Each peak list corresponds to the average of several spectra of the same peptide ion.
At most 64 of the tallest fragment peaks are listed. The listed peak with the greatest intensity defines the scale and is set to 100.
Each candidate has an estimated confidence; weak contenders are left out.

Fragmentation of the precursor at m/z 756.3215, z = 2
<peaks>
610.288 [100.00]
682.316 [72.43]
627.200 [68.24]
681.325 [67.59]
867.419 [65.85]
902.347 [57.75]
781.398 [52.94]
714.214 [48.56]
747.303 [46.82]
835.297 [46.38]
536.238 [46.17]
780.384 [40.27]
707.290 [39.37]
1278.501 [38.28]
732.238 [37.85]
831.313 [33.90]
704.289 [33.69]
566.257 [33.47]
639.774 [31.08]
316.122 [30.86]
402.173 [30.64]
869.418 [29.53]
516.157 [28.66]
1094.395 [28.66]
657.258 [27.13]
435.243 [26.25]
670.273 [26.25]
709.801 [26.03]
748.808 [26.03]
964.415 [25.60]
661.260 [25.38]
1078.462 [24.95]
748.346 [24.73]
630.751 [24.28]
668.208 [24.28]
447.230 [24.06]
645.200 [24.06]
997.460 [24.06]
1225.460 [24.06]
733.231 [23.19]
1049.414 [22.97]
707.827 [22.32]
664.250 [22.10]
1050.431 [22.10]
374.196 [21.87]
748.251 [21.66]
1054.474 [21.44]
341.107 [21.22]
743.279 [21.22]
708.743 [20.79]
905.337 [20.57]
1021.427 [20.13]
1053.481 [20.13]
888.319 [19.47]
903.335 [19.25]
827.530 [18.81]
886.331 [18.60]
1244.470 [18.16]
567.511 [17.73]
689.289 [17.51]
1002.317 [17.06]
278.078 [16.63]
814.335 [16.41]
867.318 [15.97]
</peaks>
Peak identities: 610.288: y5; 627.200: b8-H2O; 681.325: y6; 867.419: y8; 902.347: b11; 714.214: b9-H2O; 747.303: parent-H2O(2+); 780.384: y7; 732.238: b9; 831.313: b10; 516.157: b7; 670.273: y14(2+); 661.260: y14-H2O(2+); 447.230: y4; 645.200: b8; 733.231: b9 iso1; 1054.474: y10 iso1; 1053.481: y10; 903.335: b11 iso1
Rank 1: DGGGGDGESVAYGSQR (0.99)
Elemental formula: C59H90N20O27
Theoretical neutral mass: 1510.6284 Da
Bonds covered: 8 of 15
Order not fixed by the main ion series: D1-G2, G3-D6, G13-R16

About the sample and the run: The sample material stems from Zea mays. Peptide fragmentation: CID.